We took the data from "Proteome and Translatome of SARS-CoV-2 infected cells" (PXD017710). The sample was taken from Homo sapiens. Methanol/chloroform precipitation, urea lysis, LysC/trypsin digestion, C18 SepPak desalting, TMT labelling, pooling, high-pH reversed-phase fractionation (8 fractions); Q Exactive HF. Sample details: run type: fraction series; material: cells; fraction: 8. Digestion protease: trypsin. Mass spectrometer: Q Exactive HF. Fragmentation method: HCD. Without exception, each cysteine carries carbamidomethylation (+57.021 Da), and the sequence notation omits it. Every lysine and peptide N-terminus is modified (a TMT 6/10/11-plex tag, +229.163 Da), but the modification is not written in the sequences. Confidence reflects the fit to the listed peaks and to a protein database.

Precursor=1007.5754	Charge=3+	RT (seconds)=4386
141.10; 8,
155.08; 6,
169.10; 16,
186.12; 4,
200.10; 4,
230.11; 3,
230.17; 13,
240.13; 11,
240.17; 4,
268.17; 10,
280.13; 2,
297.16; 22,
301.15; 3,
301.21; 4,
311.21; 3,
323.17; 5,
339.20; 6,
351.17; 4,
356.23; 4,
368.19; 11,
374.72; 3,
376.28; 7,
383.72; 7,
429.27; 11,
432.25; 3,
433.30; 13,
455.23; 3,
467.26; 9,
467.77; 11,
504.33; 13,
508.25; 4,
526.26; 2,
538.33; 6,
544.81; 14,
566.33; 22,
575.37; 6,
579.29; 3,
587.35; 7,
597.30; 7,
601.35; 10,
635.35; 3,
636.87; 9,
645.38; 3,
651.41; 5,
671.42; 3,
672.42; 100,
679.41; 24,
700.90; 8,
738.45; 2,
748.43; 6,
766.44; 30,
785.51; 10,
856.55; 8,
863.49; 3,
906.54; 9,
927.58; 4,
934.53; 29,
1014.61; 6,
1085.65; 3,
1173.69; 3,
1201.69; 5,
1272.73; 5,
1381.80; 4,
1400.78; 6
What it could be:
#1 AQHLSPAPGLAQPAAPAQASAAIPAAGK (99%)
Mods: only the fixed ones
Monoisotopic mass: 3019.6973 Da
Precursor error: +2.3 ppm
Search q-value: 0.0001
Protein match: Specifically androgen-regulated gene protein (SARG, Q9BW04)
Location: 381-408
Neutral mass: 3019.704 Da
Order not fixed by the main ion series: P8-G9, P13-A15, P16-Q18
Interpreted peaks: 376.28 y1 | 433.30 y2 | 504.33 y3 | 575.37 y4 | 672.42 y5 | 785.51 y6 | 856.55 y7 | 927.58 y8 | 1014.61 y9 | 1085.65 y10 | 1381.80 y13 | 301.21 b1 | 429.27 b2 | 566.33 b3 | 679.41 b4 | 766.44 b5 | 383.72 b5++ | 863.49 b6 | 432.25 b6++ | 934.53 b7 | 467.77 b7++ | 544.81 b9++ | 1201.69 b10 | 601.35 b10++ | 1272.73 b11 | 636.87 b11++ | 1400.78 b12 | 700.90 b12++ | 748.43 b5-H2O | 374.72 b5-H2O++ | 538.33 a3 | 651.41 a4 | 738.45 a5 | 906.54 a7 | 1173.69 a10 | 141.10 int. PA-CO | 155.08 int. PG | 169.10 int. PA | 200.10 int. AQ | 230.11 int. ASA | 240.13 int. PAA | 268.17 int. PGL | 297.16 int. AQP | 301.15 int. ASAA | 323.17 int. PAPG | 339.20 int. APGL | 368.19 int. AQPA | 455.23 int. PAQAS | 467.26 int. PGLAQ | 526.26 int. PAQASA | 230.17 cleaved tag